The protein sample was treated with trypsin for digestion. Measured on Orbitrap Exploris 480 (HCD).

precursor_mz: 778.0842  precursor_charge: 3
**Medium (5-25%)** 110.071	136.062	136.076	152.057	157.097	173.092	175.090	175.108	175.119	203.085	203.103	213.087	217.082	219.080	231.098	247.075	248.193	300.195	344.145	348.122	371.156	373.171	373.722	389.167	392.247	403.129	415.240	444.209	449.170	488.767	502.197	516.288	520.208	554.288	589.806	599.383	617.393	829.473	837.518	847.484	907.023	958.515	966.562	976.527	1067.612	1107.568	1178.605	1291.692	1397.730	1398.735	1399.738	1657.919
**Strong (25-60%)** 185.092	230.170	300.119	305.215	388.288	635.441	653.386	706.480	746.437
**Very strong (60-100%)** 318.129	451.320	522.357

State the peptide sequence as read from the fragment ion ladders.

The uncharged mass of the precursor at m/z 778.0842 (3+) is 2331.231 Da.

From the C-terminus, the y series, with water plus one proton (19.018) as its origin:
y1 451.320: +432.302 = K(+304.21)
y2 522.357: +71.037 = A
y3 635.441: +113.084 = L/I
y4 706.480: +71.039 = A
y5 837.518: +131.038 = M
y6 966.562: +129.044 = E
y7 1067.612: +101.050 = T
Remaining mass between the last y ion and MH+: 1264.63 = an unread stretch

Here is the b series, read from the N-terminus and starting from a proton (1.007):
b2 203.103: +202.096 = perhaps A + M, or T + T (order unknown)
b3 318.129: +115.026 = D
b4 449.170: +131.041 = M
b5 520.208: +71.038 = A

Between the cleavages of b 520.208 and y 1067.612, by the precursor mass: 745.43 = an unread stretch

That gives (202.096 Da)DMA(745.43 Da)TEMALAK(+304.21); these steps do not settle the rest. Read L as L or I.

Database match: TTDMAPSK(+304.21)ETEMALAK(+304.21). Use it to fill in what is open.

TT accounts for the 202.096 gap (calc. 202.095).
PSK(+304.21)E accounts for the 745.43 gap (calc. 745.429).
Whole peptide: calculated 2331.231 Da, measured 2331.231.

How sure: 0.99
Fragment ions: [(175.090, "MA-CO internal"), (175.108, "a2"), (185.092, "b2-H2O"), (203.085, "MA internal"), (203.103, "b2"), (213.087, "ET-H2O internal"), (217.082, "TD internal"), (219.080, "DM-CO internal"), (231.098, "ET internal"), (247.075, "DM internal"), (300.119, "b3-H2O"), (305.215, "whole tag"), (318.129, "b3"), (348.122, "TDM internal"), (449.170, "b4"), (451.320, "y1"), (502.197, "b5-H2O"), (520.208, "b5"), (522.357, "y2"), (599.383, "PSK(+304.21)-H2O internal"), (617.393, "PSK(+304.21) internal"), (635.441, "y3"), (706.480, "y4"), (746.437, "PSK(+304.21)E internal"), (837.518, "y5"), (847.484, "PSK(+304.21)ET internal"), (907.023, "y11++"), (966.562, "y6"), (976.527, "PSK(+304.21)ETE internal"), (1067.612, "y7")]